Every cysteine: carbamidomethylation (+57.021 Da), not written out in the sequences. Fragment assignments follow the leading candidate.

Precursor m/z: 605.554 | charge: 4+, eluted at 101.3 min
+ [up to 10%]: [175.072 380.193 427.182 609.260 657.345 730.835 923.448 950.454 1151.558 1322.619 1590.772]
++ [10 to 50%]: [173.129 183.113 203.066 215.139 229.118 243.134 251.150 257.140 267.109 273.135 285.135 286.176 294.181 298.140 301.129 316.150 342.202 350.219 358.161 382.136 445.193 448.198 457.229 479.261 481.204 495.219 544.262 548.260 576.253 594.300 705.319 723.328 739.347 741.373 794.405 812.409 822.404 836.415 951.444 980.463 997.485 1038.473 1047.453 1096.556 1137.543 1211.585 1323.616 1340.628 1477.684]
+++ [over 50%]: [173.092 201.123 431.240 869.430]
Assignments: b2 (173.092) | internal-LS-CO (173.129) | internal-SD-CO (175.072) | internal-LS-H2O (183.113) | internal-LS (201.123) | internal-SD (203.066) | internal-IE-CO (215.139) | internal-DI (229.118) | internal-IE (243.134) | internal-IH (251.150) | internal-HF-CO (257.140) | internal-HE (267.109) | internal-YH-CO (273.135) | internal-HF (285.135) | b3 (286.176) | y2 (294.181) | internal-LSD-H2O (298.140) | internal-YH (301.129) | internal-LSD (316.150) | internal-IEV (342.202) | internal-VIH (350.219) | internal-DIE (358.161) | internal-IHE (380.193) | internal-HED (382.136) | y3 (431.240) | internal-SDIE (445.193) | internal-FYH (448.198) | internal-DIEV (457.229) | internal-EVIH (479.261) | internal-HEDV (481.204) | internal-IHED (495.219) | y4 (594.300) | y12-NH3(2+) (730.835) | y12(2+) (739.347) | y5 (741.373) | y6 (812.409) | y14-H2O(2+) (836.415) | y7 (869.430) | y8-NH3 (980.463) | y8 (997.485) | y9 (1096.556) | y10 (1211.585) | y11-H2O (1322.619) | y11-H2O+i (1323.616) | y11 (1340.628) | y12 (1477.684) | y13 (1590.772)
Potential peptides:
- TALSDIEVIHEDVQGAFYHFK (prob. 99%)
Calculated monoisotopic mass: 2418.1856 Da; Share of listed intensity explained: 83%; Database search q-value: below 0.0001; Protein match: Valine--tRNA ligase (valS, Q931Q1); Residues: 182-202; Protein's organism: Staphylococcus aureus; Observed mass: 2418.187 Da; Residues whose order the peaks leave open: T1-A2, S4-V8, F20-K21

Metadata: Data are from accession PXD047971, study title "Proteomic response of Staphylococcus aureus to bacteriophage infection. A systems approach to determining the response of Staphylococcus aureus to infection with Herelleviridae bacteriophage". Origin (species): Staphylococcus aureus. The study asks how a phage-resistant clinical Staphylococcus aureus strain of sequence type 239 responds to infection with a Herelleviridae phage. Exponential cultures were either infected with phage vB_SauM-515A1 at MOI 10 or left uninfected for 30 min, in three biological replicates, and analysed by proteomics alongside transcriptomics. Recorded for this sample: strain: SA191REV (sequence type 239); material: cells; medium: LB. The protein sample was treated with trypsin for digestion. Analysis was carried out on Q Exactive HF.